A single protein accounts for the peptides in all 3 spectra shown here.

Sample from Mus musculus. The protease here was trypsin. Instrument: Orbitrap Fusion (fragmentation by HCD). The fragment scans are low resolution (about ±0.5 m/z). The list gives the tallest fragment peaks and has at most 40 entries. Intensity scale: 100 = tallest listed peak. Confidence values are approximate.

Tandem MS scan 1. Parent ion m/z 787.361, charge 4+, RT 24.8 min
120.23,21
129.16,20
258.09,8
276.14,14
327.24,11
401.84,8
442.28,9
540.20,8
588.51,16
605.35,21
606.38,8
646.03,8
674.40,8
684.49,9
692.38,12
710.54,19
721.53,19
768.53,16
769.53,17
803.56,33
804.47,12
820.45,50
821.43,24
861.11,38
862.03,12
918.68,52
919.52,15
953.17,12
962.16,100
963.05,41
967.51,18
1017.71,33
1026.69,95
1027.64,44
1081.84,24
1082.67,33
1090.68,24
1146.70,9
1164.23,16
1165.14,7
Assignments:
540.20 y5+
684.49 y7+ +SG
646.03 y12++
710.54 y13++ +E
803.56 y15++ +AD
861.11 y16++ +D
918.68 y17++ +D
962.16 y18++ +S
1026.69 y19++ +E
1090.68 y20++ +Q
1164.23 y21++ +F
327.24 b3+ +KVV
442.28 b4+ +D
605.35 b5+ +Y
692.38 b6+ +S
820.45 b7+ +Q
967.51 b8+ +F
129.16 y1-H2O+
258.09 y2-NH3+
953.17 y18-H2O++
674.40 b6-H2O+
401.84 b7-H2O++
588.51 y11++ or b5-NH3+
120.23 imm(F)
606.38 b5+ isotope
821.43 b7+ isotope
Sequence: KVVDYSQFQESDDADEDYGRDSGPPAKK
Match confidence: 0.99
Also possible: -

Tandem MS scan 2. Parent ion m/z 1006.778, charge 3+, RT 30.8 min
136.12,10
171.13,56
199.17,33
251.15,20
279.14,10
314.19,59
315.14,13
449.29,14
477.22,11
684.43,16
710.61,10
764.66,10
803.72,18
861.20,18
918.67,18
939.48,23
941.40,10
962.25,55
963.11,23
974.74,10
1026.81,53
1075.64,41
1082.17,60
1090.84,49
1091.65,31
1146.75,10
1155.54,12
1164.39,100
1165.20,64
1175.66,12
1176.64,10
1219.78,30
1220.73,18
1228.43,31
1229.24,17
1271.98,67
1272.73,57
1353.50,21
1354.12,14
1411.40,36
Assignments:
684.43 y7+
1175.66 y11+
710.61 y13++ +ED
803.72 y15++ +AD
861.20 y16++ +D
918.67 y17++ +D
962.25 y18++ +S
1026.81 y19++ +E
1090.84 y20++ +Q
1164.39 y21++ +F
1228.43 y22++ +Q
1271.98 y23++ +S
1353.50 y24++ +Y
199.17 b2+ +VV
314.19 b3+ +D
477.22 b4+ +Y
171.13 a2+
449.29 a4+
939.48 a8+
136.12 imm(Y)
1176.64 y11+ isotope
Sequence: VVDYSQFQESDDADEDYGRDSGPPAKK
Match confidence: 0.99
Also possible: -

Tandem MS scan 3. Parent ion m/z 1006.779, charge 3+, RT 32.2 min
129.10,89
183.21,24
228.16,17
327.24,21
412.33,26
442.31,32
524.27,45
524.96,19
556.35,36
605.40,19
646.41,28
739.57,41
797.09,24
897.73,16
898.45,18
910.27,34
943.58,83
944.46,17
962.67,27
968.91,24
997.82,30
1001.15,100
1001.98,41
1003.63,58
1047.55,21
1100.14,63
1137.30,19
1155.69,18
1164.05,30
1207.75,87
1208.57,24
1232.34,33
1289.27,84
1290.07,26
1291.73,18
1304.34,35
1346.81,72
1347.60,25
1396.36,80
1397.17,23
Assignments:
412.33 y4+
556.35 y6+ +SG
1047.55 y10+
524.27 y10++
1291.73 y12+ +ED
646.41 y12++
739.57 y14++ +AD
797.09 y15++ +D
897.73 y17++ +SD
962.67 y18++ +E
1100.14 y20++ +FQ
1164.05 y21++ +Q
1207.75 y22++ +S
1289.27 y23++ +Y
1346.81 y24++ +D
1396.36 y25++ +V
228.16 b2+ +KV
327.24 b3+ +V
442.31 b4+ +D
605.40 b5+ +Y
1232.34 b21++
1304.34 b23++ +SG
129.10 y1-H2O+
1001.15 precursor-H2O+++
Sequence: KVVDYSQFQESDDADEDYGRDSGPPAK
Match confidence: 0.99
Also possible: -

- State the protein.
  Nuclear ubiquitous casein and cyclin-dependent kinase substrate 1 (Nucks1, Q80XU3).

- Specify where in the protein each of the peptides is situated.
  KVVDYSQFQESDDADEDYGRDSGPPAK (9-35), KVVDYSQFQESDDADEDYGRDSGPPAKK (9-36), VVDYSQFQESDDADEDYGRDSGPPAKK (10-36).

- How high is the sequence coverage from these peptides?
  The sequence coverage is 28 of 234 residues, equal to 12%.